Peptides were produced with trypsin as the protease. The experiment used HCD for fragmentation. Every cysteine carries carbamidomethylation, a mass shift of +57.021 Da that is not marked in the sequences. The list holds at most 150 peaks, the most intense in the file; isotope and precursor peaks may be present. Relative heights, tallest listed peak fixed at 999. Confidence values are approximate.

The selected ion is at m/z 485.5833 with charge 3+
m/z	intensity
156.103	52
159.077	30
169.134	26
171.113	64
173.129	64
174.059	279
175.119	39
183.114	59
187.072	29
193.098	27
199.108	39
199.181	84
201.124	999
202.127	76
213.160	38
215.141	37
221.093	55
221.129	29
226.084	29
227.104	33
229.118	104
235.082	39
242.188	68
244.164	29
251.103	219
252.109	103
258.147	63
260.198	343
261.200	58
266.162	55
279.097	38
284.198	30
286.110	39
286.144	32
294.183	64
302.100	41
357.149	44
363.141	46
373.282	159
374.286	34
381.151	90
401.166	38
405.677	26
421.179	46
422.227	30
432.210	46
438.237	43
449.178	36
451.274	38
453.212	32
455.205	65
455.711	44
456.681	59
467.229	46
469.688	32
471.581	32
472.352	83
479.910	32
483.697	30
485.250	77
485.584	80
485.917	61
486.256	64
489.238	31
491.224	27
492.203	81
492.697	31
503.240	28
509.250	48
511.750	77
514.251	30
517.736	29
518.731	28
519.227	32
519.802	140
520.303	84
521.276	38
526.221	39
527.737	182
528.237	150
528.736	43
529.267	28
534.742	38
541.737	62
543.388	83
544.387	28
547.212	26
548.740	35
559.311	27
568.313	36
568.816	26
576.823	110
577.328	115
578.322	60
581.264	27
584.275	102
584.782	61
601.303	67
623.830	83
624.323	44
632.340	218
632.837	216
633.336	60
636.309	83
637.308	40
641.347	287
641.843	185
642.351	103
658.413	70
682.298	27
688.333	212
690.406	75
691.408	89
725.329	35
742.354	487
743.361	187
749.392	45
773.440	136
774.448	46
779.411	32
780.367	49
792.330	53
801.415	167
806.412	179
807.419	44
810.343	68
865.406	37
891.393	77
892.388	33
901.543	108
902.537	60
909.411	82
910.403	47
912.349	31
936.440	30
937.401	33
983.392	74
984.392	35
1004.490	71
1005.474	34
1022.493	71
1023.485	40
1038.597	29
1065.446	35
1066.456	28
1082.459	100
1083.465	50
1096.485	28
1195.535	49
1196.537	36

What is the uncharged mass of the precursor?
1453.728 Da, from (m/z − 1.00728) × 3.

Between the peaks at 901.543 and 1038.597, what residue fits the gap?
The peaks are 137.054 apart, matching histidine (H) with residue mass 137.059.

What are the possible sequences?
1. [+42.0106]-MENHKDDAVLLK, firm

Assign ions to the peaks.
260.198 -> y2 | 641.347 -> y11++ | 174.059 -> b1 | 632.340 -> y11-H2O++ | 632.837 -> y11-H2O++ iso1 | 641.843 -> y11++ iso1 | 373.282 -> y3 | 519.802 -> y9++ | 773.440 -> y7 | 577.328 -> y10++ iso1 | 576.823 -> y10++ | 901.543 -> y8 | 1082.459 -> b9 | 381.151 -> internal ENH | 520.303 -> y9++ iso1 | 543.388 -> y5 | 472.352 -> y4 | 492.203 -> b8++ | 485.584 -> precursor+++ | 983.392 -> b8 | 658.413 -> y6 | 242.188 -> y2-H2O | 486.256 -> precursor+++ iso2 | 541.737 -> b9++ | 485.917 -> precursor+++ iso1 | 633.336 -> y11-H2O++ iso2 | 456.681 -> b7++ | 261.200 -> y2 iso1 | 1083.465 -> b9 iso1 | 1195.535 -> b10 | 509.250 -> internal ENHK | 774.448 -> y7 iso1 | 363.141 -> internal ENH-H2O | 302.100 -> internal DDA | 401.166 -> internal DDAV | 451.274 -> y8++ | 1196.537 -> b10 iso1 | 568.313 -> y10-NH3++ | 1065.446 -> b9-NH3 | 984.392 -> b8 iso1 | 374.286 -> y3 iso1 | 479.910 -> precursor-NH3+++ | 912.349 -> b7 | 1038.597 -> y9 | 1066.456 -> b9-NH3 iso1 | 544.387 -> y5 iso1 | 682.298 -> b5 | 568.816 -> y10-NH3++ iso1
Probable second peptide in the scan: GIISYYQK [z=2] - 171.113 -> b2 | 284.198 -> b3 | 438.237 -> y3 | 601.303 -> y4 | 688.333 -> y5 | 801.415 -> y6